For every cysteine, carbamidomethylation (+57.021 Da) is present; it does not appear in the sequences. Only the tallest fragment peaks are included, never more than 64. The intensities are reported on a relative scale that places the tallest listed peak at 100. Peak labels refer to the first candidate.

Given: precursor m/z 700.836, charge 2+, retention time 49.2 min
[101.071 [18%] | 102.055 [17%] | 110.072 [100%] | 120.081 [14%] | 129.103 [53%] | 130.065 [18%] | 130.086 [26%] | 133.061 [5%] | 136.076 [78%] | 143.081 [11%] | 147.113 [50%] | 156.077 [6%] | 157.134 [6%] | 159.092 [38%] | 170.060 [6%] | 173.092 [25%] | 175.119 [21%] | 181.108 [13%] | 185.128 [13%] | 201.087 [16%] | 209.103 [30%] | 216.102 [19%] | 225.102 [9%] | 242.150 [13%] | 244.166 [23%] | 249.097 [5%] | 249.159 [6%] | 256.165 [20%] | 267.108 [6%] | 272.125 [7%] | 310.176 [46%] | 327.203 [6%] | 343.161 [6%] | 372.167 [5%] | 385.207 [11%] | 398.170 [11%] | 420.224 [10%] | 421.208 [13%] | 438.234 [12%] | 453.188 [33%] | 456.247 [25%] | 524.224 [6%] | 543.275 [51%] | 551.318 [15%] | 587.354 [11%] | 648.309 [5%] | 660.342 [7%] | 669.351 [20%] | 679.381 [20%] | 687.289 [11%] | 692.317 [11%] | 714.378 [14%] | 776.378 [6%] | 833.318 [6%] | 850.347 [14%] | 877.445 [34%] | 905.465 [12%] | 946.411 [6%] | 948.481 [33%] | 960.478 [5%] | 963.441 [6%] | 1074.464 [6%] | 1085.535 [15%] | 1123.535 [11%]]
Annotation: [(147.113, "y1"), (310.176, "y2"), (438.234, "y3"), (551.318, "y4"), (714.378, "y5"), (877.445, "y6"), (948.481, "y7"), (1085.535, "y8"), (543.275, "y8^2"), (453.188, "b3"), (524.224, "b4"), (687.289, "b5"), (850.347, "b6"), (963.441, "b7"), (129.103, "y1-H2O"), (130.086, "y1-NH3"), (420.224, "y3-H2O"), (421.208, "y3-NH3"), (1074.464, "b8-NH3"), (692.317, "precursor-NH3^2"), (181.108, "int. HA-CO"), (209.103, "int. HA"), (242.150, "int. LQ"), (249.097, "int. EH-H2O"), (267.108, "int. EH"), (372.167, "int. HAY"), (398.170, "int. AYY"), (101.071, "immonium Q"), (102.055, "immonium E"), (110.072, "immonium H"), (136.076, "immonium Y"), (159.092, "immonium W")]
Assignment: WEHAYYLQYK
Posterior probability: 0.99
Also possible: none in contention
PTMs: none | Molecular formula: C69H89N15O17 | Intensity explained: 67% | Backbone bonds with an ion: 8 of 9 | Protein: Superoxide dismutase [Mn], mitochondrial (SOD2, P04179) | Location: 185-194 | Observed mass: 1399.657 Da | Peptide ends: one end was not made by the enzyme | Order not shown by the fragments: W1-E2

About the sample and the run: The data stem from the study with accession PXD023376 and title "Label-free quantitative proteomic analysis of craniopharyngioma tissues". The sample material stems from Homo sapiens. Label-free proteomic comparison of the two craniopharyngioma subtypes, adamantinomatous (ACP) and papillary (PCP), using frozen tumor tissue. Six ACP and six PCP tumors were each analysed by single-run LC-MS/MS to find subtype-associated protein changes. Sample conditions: material: tumor tissue; clinical group: papillary craniopharyngioma. The digesting enzyme was trypsin. Setup: Q Exactive Plus, HCD.